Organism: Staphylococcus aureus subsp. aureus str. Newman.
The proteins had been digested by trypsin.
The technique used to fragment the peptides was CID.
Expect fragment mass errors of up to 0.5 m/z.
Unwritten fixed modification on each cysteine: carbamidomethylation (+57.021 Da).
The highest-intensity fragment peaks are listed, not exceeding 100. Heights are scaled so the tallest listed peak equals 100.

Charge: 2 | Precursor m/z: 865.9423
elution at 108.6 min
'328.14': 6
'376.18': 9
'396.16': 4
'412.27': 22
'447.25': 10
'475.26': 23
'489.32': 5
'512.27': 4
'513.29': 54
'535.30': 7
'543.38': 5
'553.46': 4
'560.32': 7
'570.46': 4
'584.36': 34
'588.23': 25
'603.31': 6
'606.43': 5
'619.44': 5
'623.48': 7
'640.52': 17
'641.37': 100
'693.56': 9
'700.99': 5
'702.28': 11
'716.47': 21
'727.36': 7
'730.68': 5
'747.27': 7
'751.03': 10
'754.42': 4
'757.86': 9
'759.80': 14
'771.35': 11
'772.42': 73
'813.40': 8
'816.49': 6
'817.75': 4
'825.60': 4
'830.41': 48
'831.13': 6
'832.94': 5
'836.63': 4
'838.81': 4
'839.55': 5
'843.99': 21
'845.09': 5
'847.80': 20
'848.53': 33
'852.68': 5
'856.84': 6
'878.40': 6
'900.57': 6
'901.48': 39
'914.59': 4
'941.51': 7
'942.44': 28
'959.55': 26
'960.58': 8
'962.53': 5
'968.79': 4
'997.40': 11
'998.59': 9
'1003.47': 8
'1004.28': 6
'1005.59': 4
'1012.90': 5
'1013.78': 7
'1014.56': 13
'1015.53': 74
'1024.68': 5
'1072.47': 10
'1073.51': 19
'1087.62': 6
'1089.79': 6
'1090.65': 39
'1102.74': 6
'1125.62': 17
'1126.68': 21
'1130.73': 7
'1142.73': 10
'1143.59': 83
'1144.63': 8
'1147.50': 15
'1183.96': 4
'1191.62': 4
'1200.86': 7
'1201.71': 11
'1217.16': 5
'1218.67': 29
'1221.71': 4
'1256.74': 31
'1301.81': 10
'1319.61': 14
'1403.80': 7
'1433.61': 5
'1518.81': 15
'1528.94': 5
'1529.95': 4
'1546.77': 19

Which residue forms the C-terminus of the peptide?
It is arginine (R).

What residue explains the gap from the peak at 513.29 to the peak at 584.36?
The distance between the peaks is 71.07, which fits the residue mass of alanine (A), 71.04.

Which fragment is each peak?
m/z 328.14: b3
m/z 412.27: y3
m/z 447.25: a4
m/z 475.26: b4
m/z 513.29: y4
m/z 560.32: a5
m/z 570.46: b5-H2O
m/z 584.36: y5
m/z 588.23: b5
m/z 641.37: y6
m/z 693.56: y12-H2O++
m/z 702.28: y12++
m/z 716.47: b6
m/z 751.03: y13-H2O++
m/z 754.42: y7-H2O
m/z 759.80: y13++
m/z 772.42: y7
m/z 813.40: b7-NH3
m/z 816.49: y14++
m/z 830.41: b7
m/z 901.48: y8
m/z 941.51: b8-H2O
m/z 942.44: b8-NH3
m/z 959.55: b8
m/z 960.58: b8 isotope
m/z 997.40: y9-H2O
m/z 998.59: y9-H2O isotope
m/z 1015.53: y9
m/z 1072.47: b9-H2O
m/z 1073.51: b9-NH3
m/z 1090.65: b9
m/z 1125.62: y10-H2O
m/z 1143.59: y10
m/z 1144.63: y10 isotope
m/z 1147.50: b10
m/z 1218.67: b11
m/z 1256.74: y11
m/z 1319.61: b12
m/z 1403.80: y12
m/z 1433.61: b13
m/z 1518.81: y13
m/z 1546.77: b14

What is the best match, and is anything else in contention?
VIDFLQNEMGATNIR[Label:13C(6)15N(4)], 0.99

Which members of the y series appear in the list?
y3, y4, y5, y6, y7, y8, y9, y10, y11, y12, y13 and y14.

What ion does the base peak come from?
m/z 641.37 is due to y6, that is, the last 6 residues (GATNIR), charge 1+.

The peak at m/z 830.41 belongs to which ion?
The signal at m/z 830.41 is annotated b7: the first 7 residues (VIDFLQN), charge 1+.